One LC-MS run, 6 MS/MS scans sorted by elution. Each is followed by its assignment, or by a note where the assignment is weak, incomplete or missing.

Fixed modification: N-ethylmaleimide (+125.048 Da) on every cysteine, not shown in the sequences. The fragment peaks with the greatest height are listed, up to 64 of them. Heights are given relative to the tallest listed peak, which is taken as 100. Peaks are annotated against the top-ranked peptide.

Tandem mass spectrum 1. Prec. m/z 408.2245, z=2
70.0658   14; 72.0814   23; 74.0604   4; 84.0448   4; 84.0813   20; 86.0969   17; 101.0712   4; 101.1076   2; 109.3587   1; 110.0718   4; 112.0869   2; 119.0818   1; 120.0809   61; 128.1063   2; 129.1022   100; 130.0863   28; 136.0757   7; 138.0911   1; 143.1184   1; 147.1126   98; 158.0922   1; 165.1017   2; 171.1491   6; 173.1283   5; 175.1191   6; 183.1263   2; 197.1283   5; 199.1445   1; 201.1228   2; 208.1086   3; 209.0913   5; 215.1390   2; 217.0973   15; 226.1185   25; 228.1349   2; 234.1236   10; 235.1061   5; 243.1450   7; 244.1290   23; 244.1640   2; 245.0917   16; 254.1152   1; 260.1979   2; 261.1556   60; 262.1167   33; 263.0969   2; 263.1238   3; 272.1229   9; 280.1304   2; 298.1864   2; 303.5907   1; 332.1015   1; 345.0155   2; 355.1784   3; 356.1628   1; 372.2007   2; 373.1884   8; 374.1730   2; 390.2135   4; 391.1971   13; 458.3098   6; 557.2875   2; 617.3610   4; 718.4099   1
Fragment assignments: none
ID: no reliable match

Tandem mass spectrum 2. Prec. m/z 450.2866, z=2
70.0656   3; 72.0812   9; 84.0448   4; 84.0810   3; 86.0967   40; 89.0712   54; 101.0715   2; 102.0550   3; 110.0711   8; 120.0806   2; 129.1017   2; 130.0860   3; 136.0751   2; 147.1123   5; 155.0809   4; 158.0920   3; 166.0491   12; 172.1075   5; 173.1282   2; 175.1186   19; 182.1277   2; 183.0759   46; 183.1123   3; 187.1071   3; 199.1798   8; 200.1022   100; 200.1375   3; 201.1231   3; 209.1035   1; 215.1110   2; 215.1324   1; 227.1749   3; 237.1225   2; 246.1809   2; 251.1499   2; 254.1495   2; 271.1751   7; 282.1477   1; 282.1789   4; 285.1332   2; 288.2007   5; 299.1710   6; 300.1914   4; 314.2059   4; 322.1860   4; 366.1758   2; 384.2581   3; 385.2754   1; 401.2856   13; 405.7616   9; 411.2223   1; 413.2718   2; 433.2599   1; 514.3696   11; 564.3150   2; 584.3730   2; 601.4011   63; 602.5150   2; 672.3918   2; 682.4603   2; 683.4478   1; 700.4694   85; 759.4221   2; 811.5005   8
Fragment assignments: 200.10: b2, 700.47: y6, 601.40: y5, 183.08: b2-NH3, 86.10: L/I immonium, 175.12: y1, 401.29: y3, 514.37: y4, 72.08: V immonium, 405.76: y7-H2O^2, 199.18: int. LL-CO, 811.50: y7-NH3, 271.18: a3, 299.17: b3, 288.20: y2, 172.11: a2, 282.18: int. VSL-H2O, 300.19: int. VSL, 314.21: int. SLL, 84.04: Q-NH3 immonium, 201.12: int. SL, 384.26: y3-NH3, 183.11: int. SL-H2O, 227.17: int. LL, 187.11: int. VS, 158.09: y1-NH3, 682.46: y6-H2O, 413.27: int. VSLL, 173.13: int. SL-CO, 101.07: Q immonium, 584.37: y5-NH3, 683.45: y6-NH3
ID: AQVSLLIR (prob. 0.95)
PTMs: none; Chemical formula: C40H74N12O11; Order taken from the database: A1-Q2

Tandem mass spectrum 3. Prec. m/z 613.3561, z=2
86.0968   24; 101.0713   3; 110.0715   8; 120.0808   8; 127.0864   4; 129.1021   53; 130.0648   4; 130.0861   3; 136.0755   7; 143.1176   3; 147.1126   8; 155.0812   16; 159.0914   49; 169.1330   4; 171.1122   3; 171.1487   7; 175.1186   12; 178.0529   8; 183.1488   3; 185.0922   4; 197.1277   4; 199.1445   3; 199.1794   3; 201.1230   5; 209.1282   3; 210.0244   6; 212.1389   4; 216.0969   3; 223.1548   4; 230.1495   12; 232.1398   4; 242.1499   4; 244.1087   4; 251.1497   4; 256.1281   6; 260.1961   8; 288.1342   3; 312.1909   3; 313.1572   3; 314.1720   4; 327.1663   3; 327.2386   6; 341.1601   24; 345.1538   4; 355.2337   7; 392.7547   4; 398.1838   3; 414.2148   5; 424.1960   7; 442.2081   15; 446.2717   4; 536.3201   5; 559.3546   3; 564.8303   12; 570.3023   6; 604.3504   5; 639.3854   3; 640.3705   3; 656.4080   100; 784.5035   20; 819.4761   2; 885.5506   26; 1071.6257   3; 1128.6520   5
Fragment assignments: none
ID: no confident match

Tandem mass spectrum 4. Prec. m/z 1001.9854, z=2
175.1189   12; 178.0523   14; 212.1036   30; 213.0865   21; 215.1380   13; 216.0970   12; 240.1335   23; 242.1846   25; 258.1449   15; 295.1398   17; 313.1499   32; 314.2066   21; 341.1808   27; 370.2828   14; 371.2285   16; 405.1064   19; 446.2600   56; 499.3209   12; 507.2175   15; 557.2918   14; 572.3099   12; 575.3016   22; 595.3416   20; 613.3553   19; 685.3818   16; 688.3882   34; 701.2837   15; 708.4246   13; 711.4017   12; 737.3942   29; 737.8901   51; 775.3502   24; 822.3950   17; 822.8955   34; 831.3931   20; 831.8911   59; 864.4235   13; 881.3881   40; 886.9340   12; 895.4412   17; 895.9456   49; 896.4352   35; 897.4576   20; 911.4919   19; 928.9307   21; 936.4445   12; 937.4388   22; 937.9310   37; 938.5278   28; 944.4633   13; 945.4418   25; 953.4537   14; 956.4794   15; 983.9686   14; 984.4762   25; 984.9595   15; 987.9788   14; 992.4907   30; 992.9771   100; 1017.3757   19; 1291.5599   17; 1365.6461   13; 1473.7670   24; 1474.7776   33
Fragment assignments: none
ID: unidentified

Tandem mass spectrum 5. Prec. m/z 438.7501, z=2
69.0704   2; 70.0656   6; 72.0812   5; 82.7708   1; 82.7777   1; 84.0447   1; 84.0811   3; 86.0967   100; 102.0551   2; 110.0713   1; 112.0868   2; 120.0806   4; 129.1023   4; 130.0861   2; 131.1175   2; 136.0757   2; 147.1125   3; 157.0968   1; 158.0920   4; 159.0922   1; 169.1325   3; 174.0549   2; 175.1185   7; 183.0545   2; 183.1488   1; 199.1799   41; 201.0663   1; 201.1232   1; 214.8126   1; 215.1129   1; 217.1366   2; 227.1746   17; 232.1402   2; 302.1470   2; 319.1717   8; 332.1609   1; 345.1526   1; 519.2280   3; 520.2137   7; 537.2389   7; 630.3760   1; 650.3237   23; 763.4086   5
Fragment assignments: none
ID: not identified

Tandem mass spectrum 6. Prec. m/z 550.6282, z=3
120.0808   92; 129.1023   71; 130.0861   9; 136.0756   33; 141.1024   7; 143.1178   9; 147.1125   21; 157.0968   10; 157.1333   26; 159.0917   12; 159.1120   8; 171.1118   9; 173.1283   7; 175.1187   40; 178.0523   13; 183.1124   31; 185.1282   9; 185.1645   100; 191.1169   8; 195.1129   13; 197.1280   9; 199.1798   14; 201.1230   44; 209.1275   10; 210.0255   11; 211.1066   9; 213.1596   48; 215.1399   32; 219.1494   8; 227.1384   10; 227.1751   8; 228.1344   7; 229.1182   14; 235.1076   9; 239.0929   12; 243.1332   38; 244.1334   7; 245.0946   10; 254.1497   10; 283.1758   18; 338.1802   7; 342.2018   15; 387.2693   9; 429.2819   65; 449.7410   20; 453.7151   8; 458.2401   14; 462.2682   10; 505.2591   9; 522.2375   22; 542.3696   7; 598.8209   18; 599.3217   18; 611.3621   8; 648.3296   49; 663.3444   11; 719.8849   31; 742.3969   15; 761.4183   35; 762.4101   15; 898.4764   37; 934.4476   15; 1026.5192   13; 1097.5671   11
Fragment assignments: none
ID: none found

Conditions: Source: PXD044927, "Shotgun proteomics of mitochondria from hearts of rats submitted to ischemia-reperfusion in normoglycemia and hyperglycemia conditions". organism=Rattus norvegicus. Sample conditions: material: cardiac mitochondria; treatment: ex vivo ischemia-reperfusion; medium: hyperglycemic Krebs-Henseleit buffer. Proteolysis was carried out with trypsin. Spectra from Q Exactive HF.